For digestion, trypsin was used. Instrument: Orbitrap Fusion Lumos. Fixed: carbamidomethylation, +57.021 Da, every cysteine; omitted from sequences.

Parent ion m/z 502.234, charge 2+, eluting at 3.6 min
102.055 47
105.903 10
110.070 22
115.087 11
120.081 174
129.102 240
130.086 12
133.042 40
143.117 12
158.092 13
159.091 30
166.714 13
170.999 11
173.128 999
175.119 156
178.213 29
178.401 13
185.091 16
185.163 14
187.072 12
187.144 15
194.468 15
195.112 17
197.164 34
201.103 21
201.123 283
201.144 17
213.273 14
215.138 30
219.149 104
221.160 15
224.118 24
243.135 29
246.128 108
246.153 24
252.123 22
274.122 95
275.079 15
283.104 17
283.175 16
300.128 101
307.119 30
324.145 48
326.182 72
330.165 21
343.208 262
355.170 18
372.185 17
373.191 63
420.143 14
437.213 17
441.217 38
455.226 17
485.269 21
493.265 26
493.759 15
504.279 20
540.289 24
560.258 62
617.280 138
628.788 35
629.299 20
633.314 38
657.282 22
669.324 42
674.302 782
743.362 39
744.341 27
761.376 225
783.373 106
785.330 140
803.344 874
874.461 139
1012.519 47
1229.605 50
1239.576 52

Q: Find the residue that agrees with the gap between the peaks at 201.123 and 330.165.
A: Gap of 129.042 observed, consistent with residue mass 129.043 for glutamate (E).

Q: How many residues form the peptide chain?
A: Its length is 10 residues.

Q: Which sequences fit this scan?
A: SLEGGGCPAR - 99%

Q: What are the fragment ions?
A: 173.128 (a(2)), 803.344 (y(8)), 674.302 (y(7)), 201.123 (b(2)), 343.208 (y(3)), 175.119 (y(1)), 785.330 (y(8)-H2O), 617.280 (y(6)), 326.182 (y(3)-NH3), 560.258 (y(5)), 102.055 (immonium E), 133.042 (immonium C(cam)), 215.138 (LE-CO internal), 243.135 (LE internal), 246.153 (y(2)), 657.282 (y(7)-NH3), 330.165 (b(3)), 275.079 (GGC internal), 158.092 (y(1)-NH3), 187.072 (EG internal)

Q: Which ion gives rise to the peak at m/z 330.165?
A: Ion b(3) is the peak at m/z 330.165: the first 3 residues (SLE), charge 1+.

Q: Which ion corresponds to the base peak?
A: Ion a(2) is the peak at m/z 173.128: the first 2 residues (SL), charge 1+, minus CO.

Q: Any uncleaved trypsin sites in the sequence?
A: The peptide contains none.